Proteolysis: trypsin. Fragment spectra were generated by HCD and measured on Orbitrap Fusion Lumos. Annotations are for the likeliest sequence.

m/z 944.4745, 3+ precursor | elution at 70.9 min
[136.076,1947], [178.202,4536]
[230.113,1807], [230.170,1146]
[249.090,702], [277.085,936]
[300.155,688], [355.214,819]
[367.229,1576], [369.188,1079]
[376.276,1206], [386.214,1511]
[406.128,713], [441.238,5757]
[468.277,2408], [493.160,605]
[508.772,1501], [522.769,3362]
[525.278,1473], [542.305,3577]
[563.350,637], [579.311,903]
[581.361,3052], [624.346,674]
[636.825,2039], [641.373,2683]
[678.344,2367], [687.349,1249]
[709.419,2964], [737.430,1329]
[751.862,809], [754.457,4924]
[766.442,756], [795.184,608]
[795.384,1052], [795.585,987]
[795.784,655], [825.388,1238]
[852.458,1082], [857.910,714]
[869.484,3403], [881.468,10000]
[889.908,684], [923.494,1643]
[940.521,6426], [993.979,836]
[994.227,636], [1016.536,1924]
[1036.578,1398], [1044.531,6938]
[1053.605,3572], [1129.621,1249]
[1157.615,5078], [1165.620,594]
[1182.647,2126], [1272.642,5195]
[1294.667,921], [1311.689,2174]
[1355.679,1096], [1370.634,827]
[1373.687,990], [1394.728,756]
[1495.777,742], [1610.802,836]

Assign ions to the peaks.
mz,ion
881.468,b6
1044.531,b7
940.521,y9
441.238,b6^2
1272.642,b9
1157.615,b8
754.457,y7
542.305,y5
1053.605,y10
869.484,y8
522.769,b7^2
581.361,b3
709.419,b4
641.373,y6
468.277,b2
678.344,b10-H2O^2
1311.689,y12
1182.647,y11
636.825,b9^2
136.076,imm Y
1016.536,a7
230.113,y2
923.494,y9-NH3
367.229,b1
386.214,y3
525.278,y5-NH3
1036.578,y10-NH3
737.430,y7-NH3
687.349,b10^2
1129.621,a8
825.388,b12^2
230.170,intact tag
1355.679,b10-H2O
852.458,y8-NH3
369.188,y3-NH3
1373.687,b10
277.085,int(M[Oxidation]E)
1294.667,y12-NH3
579.311,b8^2
1610.802,y15-CH4SO
355.214,b4^2
751.862,b11-H2O^2
1394.728,y13-CH4SO
766.442,b5
1495.777,y14-CH4SO
406.128,int(M[Oxidation]EE)
249.090,int(TM[Oxidation])
300.155,int(IAD)
889.908,b13^2
624.346,y6-NH3
563.350,b3-H2O
493.160,int(DTM[Oxidation]E)
1165.620,y11-NH3

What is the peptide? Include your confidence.
[TMT6plex]-HTIQGDYIDTM[Oxidation]EEIADLVGVRPN, 99%

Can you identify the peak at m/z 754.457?
The ion at m/z 754.457 is y7, corresponding to the last 7 residues (LVGVRPN), charge 1+.

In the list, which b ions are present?
b1, b2, b3, b4, b5, b6, b7, b8, b9, b10, b12 and b13.

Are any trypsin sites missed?
No missed sites.